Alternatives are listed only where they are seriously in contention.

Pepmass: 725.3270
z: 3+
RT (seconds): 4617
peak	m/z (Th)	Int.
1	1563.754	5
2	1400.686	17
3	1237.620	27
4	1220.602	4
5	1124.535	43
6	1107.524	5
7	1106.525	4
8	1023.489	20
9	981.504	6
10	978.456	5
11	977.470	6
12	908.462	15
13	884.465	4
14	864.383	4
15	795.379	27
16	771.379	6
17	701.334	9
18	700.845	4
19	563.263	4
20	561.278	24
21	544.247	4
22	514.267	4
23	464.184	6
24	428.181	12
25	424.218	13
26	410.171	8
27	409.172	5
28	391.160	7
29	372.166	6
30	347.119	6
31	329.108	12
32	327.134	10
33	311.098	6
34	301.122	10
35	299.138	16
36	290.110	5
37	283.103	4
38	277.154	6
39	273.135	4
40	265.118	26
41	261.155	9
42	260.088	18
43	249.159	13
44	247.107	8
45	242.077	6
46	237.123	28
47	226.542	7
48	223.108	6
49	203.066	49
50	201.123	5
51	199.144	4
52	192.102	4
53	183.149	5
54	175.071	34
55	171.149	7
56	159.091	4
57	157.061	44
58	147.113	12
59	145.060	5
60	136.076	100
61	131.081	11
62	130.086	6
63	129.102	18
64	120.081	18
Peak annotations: y1 +K 147.113, y2 +N 261.155, y2 2+ 131.081, y3 +Y 424.218, y4 +H 561.278, y6 +AY 795.379, y7 +I 908.462, y8 +D 1023.489, y9 +T 1124.535, y10 +L 1237.620, y11 +Y 1400.686, y11 2+ 700.845, y12 +Y 1563.754, b2 +SD 203.066, b3 +G 260.088, b4 +S 347.119, y1-H2O 129.102, y1-NH3 130.086, y4-NH3 544.247, y9-H2O 1106.525, y10-NH3 1220.602, b3-H2O 242.077, b4-H2O 329.108, a2 175.071, internal-GS 145.060, internal-YT-CO 237.123, internal-YT-H2O 247.107, internal-YL-CO 249.159, internal-YT 265.118, internal-YL 277.154, internal-YY-CO 299.138, internal-YY 327.134, internal-AYH 372.166, internal-GSYT 409.172, internal-YTY-H2O 410.171, internal-YTY 428.181, imm. Y 136.076
Rank 1: SDGSYTYYLTDIAYHYNK [99%]
Formula: C100H136N22O33
Monoisotopic mass: 2172.9640 Da
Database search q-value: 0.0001

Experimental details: The sample material stems from Fervidobacterium pennivorans DSM 9078. Proteins were subjected to digestion with trypsin. Instrument of acquisition: Orbitrap Exploris 480.